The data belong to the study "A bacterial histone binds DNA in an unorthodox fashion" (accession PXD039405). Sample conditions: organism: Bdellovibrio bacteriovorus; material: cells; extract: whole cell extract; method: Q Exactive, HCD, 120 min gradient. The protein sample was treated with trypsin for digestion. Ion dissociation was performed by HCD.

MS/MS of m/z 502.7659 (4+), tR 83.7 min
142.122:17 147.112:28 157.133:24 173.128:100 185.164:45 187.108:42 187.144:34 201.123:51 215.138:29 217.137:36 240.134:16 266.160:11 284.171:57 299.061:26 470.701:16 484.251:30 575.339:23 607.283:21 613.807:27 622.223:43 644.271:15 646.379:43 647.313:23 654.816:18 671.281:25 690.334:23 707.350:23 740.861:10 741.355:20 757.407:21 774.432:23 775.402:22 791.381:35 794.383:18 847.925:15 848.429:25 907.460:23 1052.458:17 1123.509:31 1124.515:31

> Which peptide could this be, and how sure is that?
ITVLTTAK[Carbamidomethyl]AEEFYAEHK, probability 90%

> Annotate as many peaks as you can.
y2 284.171
y13^2+ 791.381
a2 187.144
y9 M+1 1124.515
y9 1123.509
y4 484.251
b2 215.138
y1 147.112
y14^2+ M+1 848.429
y11^2+ 690.334
y5 647.313
y6 794.383
y10^2+ 654.816
y8 1052.458
y14^2+ 847.925
y2-18 266.160
y12^2+ 740.861